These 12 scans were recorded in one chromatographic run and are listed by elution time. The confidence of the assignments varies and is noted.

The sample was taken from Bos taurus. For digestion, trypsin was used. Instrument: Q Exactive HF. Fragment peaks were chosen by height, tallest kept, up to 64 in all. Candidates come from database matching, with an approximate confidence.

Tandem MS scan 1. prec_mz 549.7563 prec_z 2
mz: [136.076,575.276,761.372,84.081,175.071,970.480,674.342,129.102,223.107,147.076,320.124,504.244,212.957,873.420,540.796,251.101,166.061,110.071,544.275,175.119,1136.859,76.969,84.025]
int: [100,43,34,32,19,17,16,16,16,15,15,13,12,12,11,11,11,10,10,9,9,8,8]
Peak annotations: 504.244 (y4); 575.276 (y5 +A); 674.342 (y6 +V); 761.372 (y7 +S); 175.071 (b2 +SS); 129.102 (y1-H2O); 320.124 (b3-H2O); 147.076 (a2); 223.107 (internal-SY-CO); 251.101 (internal-SY); 84.081 (Imm-K-NH3); 136.076 (Imm-Y)
Matches:
1. SSYSVANNEK - high
Error: -0.8 ppm
Bonds covered: 5 of 9
Stretches of unproven order: N7-K10

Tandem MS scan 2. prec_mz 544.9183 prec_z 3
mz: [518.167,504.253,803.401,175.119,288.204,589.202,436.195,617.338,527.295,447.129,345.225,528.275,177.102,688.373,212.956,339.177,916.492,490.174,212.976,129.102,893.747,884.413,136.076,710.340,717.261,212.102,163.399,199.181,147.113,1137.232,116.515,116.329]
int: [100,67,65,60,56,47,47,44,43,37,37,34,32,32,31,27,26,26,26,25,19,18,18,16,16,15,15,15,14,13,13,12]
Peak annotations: 175.119 (y1 +R); 504.253 (y4 +NSQ); 617.338 (y5 +L); 688.373 (y6 +A); 803.401 (y7 +D); 916.492 (y8 +L); 447.129 (b4); 518.167 (b5 +A); 589.202 (b6 +A); 717.261 (b7 +Q); 490.174 (a5)
Matches:
1. HGTC[Trioxidation]AAQLDALNSQR - fairly high
Error: +0.5 ppm
Bonds covered: 9 of 14
Source protein: RNASET2 protein (RNASET2, Q0III8)
Stretches of unproven order: H1-C4, N12-Q14

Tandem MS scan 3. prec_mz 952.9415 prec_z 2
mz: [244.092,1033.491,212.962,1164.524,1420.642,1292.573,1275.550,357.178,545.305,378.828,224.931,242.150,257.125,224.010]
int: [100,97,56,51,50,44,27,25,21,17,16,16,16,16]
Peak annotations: 545.305 (y4); 1033.491 (y9); 1164.524 (y10 +M); 1292.573 (y11 +Q); 1420.642 (y12 +Q); 244.092 (b2 +DQ); 357.178 (b3 +I); 1275.550 (y11-NH3); 242.150 (internal-QI); 257.125 (internal-QQ)
Matches:
1. DQIQQQMGSNTEEQIR - fairly high
Error: -0.5 ppm
Bonds covered: 7 of 15
Source protein: Superoxide dismutase [Cu-Zn] (SOD3, A0AAA9TFG3)
Stretches of unproven order: D1-Q2, G8-E12, E13-R16

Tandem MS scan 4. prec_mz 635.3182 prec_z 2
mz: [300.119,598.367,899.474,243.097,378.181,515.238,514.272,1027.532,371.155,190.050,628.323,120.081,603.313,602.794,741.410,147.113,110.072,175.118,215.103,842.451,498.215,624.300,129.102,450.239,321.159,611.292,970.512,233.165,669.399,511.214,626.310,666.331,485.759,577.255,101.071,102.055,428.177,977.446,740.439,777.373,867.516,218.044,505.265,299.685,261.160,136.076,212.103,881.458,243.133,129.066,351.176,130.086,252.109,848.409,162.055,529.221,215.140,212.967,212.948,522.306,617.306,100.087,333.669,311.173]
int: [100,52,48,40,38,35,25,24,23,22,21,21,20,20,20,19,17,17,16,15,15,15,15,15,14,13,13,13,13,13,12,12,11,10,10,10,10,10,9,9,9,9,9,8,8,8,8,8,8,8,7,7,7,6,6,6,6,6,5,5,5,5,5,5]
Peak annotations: 147.113 (y1 +K); 321.159 (y2 +C[Propionamide]); 378.181 (y3 +G); 515.238 (y4 +H); 628.323 (y5 +L); 741.410 (y6 +L); 842.451 (y7 +T); 899.474 (y8 +G); 450.239 (y8++); 970.512 (y9 +A); 485.759 (y9++); 1027.532 (y10 +G); 514.272 (y10++); 243.097 (b2 +[Formyl]-DV); 300.119 (b3 +G); 371.155 (b4 +A); 428.177 (b5 +G); 529.221 (b6 +T); 129.102 (y1-H2O); 130.086 (y1-NH3); 498.215 (y4-NH3); 611.292 (y5-NH3); 881.458 (y8-H2O); 505.265 (y10-H2O++); 511.214 (b6-H2O); 624.300 (b7-H2O); 215.103 (a2); 626.310 (precursor-H2O++); 101.071 (internal-GA-CO); 129.066 (internal-GA); 215.140 (internal-TL); 110.072 (Imm-H)
Matches:
1. [Formyl]-DVGAGTLLHGC[Propionamide]K - fairly high
Error: +2.8 ppm
Bonds covered: 10 of 11
Source protein: Cytosolic non-specific dipeptidase (CNDP2, Q3ZC84)
Stretches of unproven order: D1-V2

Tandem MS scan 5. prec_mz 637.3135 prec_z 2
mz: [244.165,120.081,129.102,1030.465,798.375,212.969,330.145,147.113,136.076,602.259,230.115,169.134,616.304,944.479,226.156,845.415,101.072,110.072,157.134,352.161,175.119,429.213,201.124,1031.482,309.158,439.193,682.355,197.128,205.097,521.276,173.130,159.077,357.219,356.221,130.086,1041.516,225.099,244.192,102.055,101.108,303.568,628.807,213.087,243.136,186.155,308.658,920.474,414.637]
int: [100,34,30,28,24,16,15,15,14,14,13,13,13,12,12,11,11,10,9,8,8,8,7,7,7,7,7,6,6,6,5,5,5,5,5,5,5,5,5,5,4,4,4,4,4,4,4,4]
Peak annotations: 147.113 (y1 +K); 244.165 (y2 +P); 682.355 (y6); 845.415 (y7 +Y); 944.479 (y8 +V); 521.276 (y9++ +P); 330.145 (b3 +[Formyl]-GFP); 429.213 (b4 +V); 1030.465 (b9); 129.102 (y1-H2O); 130.086 (y1-NH3); 226.156 (y2-H2O); 205.097 (a2); 628.807 (precursor-NH3++); 169.134 (internal-PV-CO); 197.128 (internal-PV); 213.087 (internal-DP); 225.099 (internal-SH); 352.161 (internal-HVD); 439.193 (internal-SHVD); 101.108 (Imm-K); 110.072 (Imm-H); 120.081 (Imm-F); 136.076 (Imm-Y)
Matches:
1. [Formyl]-GFPVYSHVDPK - fairly high
Error: -1.1 ppm
Bonds covered: 6 of 10
Source protein: Glycine N-acyltransferase (GLYAT, Q2KIR7)
Stretches of unproven order: G1-F2, S6-D9

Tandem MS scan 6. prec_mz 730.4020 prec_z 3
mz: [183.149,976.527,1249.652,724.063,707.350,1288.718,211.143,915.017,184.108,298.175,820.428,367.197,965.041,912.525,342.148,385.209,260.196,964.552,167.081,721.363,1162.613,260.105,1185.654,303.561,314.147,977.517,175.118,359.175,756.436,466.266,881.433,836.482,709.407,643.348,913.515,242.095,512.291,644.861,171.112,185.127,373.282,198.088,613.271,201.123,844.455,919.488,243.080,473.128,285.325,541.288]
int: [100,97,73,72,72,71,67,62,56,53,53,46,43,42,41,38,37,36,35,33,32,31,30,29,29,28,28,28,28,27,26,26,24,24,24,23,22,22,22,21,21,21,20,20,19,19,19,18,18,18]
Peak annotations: 260.196 (y2 +LK); 373.282 (y3 +I); 836.482 (y7); 964.552 (y8 +Q); 1288.718 (y11 +PNL); 644.861 (y11++); 915.017 (y16++); 260.105 (b2 +QM); 359.175 (b3 +V); 242.095 (b2-H2O); 243.080 (b2-NH3); 342.148 (b3-NH3); 724.063 (precursor-NH3+++); 314.147 (internal-AQN)
Matches:
1. QMVAQNVKPNLQTFNTILK with an M+2 precursor - medium
2. QMVAQN[Deamidated]VKPNLQTFNTILK with an M+1 precursor - very low
Deamidation and a 13C precursor both add about 1 Da.
Source protein: Small ribosomal subunit protein mS39 (PTCD3, Q2KI62)

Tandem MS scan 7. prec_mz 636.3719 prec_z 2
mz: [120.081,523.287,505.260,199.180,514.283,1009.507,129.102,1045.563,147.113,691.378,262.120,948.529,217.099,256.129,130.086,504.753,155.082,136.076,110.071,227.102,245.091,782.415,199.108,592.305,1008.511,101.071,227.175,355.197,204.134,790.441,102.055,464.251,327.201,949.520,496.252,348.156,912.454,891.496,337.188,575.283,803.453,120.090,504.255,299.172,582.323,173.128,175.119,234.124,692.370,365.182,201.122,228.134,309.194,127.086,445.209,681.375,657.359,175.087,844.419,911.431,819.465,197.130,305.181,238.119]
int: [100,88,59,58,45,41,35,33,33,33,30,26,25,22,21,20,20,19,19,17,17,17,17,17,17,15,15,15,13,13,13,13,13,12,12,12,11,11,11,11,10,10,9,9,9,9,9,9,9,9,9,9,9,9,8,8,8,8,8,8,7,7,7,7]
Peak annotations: 147.113 (y1 +K); 365.182 (y2 +W[Dioxidation]); 464.251 (y3 +V); 592.305 (y4 +Q); 691.378 (y5 +V); 790.441 (y6 +V); 891.496 (y7 +T); 1045.563 (y9 +PG); 523.287 (y9++); 227.175 (b2 +LL); 129.102 (y1-H2O); 130.086 (y1-NH3); 348.156 (y2-NH3); 575.283 (y4-NH3); 514.283 (y9-H2O++); 199.180 (a2); 238.119 (internal-PGT-H2O); 256.129 (internal-PGT); 327.201 (internal-VVQ); 355.197 (internal-PGTV); 582.323 (internal-PGTVVQ); 101.071 (Imm-Q)
Matches:
1. LLPGTVVQVW[Dioxidation]K - fairly high
Error: +0.6 ppm
Bonds covered: 8 of 10
Source protein: Beta-hexosaminidase (HEXB, H7BWW2)
Stretches of unproven order: P3-G4

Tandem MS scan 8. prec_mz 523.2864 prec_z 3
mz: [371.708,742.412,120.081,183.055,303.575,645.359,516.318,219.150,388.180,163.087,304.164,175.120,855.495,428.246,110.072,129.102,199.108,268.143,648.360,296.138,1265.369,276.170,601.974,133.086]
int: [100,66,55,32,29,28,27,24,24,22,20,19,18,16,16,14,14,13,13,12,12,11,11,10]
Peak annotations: 175.120 (y1 +R); 304.164 (y2 +Q[Deamidated]); 516.318 (y4 +LV); 645.359 (y5 +E); 742.412 (y6 +P); 371.708 (y6++); 855.495 (y7 +L); 428.246 (y7++)
Matches:
1. WSPIAASLPELVQ[Deamidated]R - fairly high
Error: -2.1 ppm
Bonds covered: 6 of 13
Source protein: Dynactin subunit 2 (DCTN2, Q3ZCF0)
Stretches of unproven order: W1-S7, L11-V12

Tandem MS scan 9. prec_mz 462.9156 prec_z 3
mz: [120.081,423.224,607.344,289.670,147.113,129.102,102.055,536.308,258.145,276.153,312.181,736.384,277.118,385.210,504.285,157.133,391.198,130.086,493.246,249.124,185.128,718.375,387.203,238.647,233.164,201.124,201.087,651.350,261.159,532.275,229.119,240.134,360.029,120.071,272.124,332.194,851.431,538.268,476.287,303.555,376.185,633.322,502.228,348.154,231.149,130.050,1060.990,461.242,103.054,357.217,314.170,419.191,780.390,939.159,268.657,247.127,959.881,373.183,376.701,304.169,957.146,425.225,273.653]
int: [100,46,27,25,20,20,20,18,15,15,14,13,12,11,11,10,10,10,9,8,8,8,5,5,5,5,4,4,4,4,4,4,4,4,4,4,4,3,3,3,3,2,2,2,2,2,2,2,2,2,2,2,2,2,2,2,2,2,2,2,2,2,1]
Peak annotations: 147.113 (y1 +K); 276.153 (y2 +E); 423.224 (y3 +F); 536.308 (y4 +I); 268.657 (y4++); 607.344 (y5 +A); 736.384 (y6 +Q[Deamidated]); 391.198 (b3 +FKD); 504.285 (b4 +I); 651.350 (b5 +F); 780.390 (b6 +Q[Deamidated]); 851.431 (b7 +A); 129.102 (y1-H2O); 130.086 (y1-NH3); 258.145 (y2-H2O); 718.375 (y6-H2O); 373.183 (b3-H2O); 476.287 (a4); 157.133 (internal-AI-CO); 185.128 (internal-AI); 201.087 (internal-Q[Deamidated]A); 201.124 (internal-DI-CO); 229.119 (internal-DI); 233.164 (internal-IF-CO); 249.124 (internal-FQ[Deamidated]-CO); 261.159 (internal-IF); 277.118 (internal-FQ[Deamidated]); 314.170 (internal-Q[Deamidated]AI); 332.194 (internal-AIF); 348.154 (internal-FQ[Deamidated]A); 376.185 (internal-DIF); 461.242 (internal-IFQ[Deamidated]A); 102.055 (Imm-E); 120.081 (Imm-F)
Matches:
1. FKDIFQ[Deamidated]AIFEK - high
Error: +1.3 ppm
Bonds covered: 8 of 10
Source protein: Isocitrate dehydrogenase [NADP], mitochondrial (IDH2, Q04467)
Stretches of unproven order: F1-D3

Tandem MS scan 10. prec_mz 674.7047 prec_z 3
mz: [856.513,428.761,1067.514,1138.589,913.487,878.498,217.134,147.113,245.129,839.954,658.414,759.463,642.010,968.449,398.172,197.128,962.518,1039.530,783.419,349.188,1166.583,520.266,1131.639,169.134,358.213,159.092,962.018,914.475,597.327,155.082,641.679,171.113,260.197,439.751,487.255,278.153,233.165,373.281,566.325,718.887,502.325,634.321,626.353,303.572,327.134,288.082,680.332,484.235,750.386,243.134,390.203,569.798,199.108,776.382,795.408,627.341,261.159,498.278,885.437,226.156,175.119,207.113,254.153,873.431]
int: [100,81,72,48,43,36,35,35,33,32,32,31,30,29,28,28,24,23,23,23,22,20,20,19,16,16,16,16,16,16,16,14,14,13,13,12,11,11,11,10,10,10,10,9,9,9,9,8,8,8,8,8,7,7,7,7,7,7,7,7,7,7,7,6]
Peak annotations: no ion series assigned
Matches: unassigned

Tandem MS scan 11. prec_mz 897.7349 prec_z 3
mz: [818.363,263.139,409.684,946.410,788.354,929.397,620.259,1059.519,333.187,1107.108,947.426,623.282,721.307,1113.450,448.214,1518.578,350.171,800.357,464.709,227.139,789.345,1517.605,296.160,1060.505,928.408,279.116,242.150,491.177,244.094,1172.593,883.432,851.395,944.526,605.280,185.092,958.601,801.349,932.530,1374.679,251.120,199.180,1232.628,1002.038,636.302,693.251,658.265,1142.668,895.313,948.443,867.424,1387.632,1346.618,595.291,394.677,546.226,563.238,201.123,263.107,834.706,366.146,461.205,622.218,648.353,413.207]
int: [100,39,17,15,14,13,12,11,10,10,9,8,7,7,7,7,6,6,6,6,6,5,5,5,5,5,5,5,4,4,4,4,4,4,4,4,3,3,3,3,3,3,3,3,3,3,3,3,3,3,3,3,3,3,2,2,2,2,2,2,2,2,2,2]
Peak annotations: 333.187 (y3 +SAR); 448.214 (y4 +D); 563.238 (y5 +D); 620.259 (y6 +G); 721.307 (y7 +T); 818.363 (y8 +P); 409.684 (y8++); 946.410 (y9 +Q); 1059.519 (y10 +L); 1172.593 (y11 +L); 279.116 (b2 +MF); 366.146 (b3 +S); 623.282 (b6 +SGI); 851.395 (b8 +DL); 1113.450 (b10 +M[Oxidation]D); 1517.605 (b14); 800.357 (y8-H2O); 801.349 (y8-NH3); 928.408 (y9-H2O); 929.397 (y9-NH3); 464.709 (y9-H2O++); 605.280 (b6-H2O); 251.120 (a2); 595.291 (a6); 242.150 (internal-LQ); 491.177 (internal-DLM[Oxidation]D)
Matches:
1. MFSSGIDLM[Oxidation]DMASDLLQPTGDDSAR with an M+2 precursor - fairly high
2. MFSSGIDLMDM[Oxidation]ASDLLQPTGDDSAR with an M+2 precursor - very low
The fragments leave the site open.
Bonds covered: 14 of 24
Source protein: Delta(3,5)-Delta(2,4)-dienoyl-CoA isomerase, mitochondrial (ECH1, A0A3Q1LZE5)
Stretches of unproven order: M1-F2, S4-I6, D7-L8, M9-D10, M11-D14, S23-R25

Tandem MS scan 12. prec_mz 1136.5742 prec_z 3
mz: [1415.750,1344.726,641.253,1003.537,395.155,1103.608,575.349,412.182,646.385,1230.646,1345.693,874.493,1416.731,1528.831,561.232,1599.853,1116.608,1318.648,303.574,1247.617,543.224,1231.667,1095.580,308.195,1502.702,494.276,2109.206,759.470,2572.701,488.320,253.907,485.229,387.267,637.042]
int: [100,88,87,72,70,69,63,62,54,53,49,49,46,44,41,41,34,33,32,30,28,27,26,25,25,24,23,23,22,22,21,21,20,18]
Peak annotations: 387.267 (y3 +LVR); 488.320 (y4 +T); 575.349 (y5 +S); 646.385 (y6 +A); 759.470 (y7 +I); 874.493 (y8 +D); 1003.537 (y9 +E); 1116.608 (y10 +L); 1230.646 (y11 +N); 1344.726 (y12 +N); 1415.750 (y13 +A); 1528.831 (y14 +L); 1599.853 (y15 +A); 2109.206 (y19); 1103.608 (y20++ +P); 561.232 (b6); 543.224 (b6-H2O); 308.195 (internal-PPL); 494.276 (internal-PPLW); 641.253 (internal-PDEQGN)
Matches:
1. GADMSVPDEQGNPPLWLALANNLEDIASTLVR with an M+1 precursor - fairly high
Bonds covered: 16 of 31
Source protein: Rabankyrin-5 (ANKFY1, A0A3Q1MD15)
Stretches of unproven order: G1-V6, P7-N12, P14-L17, L30-R32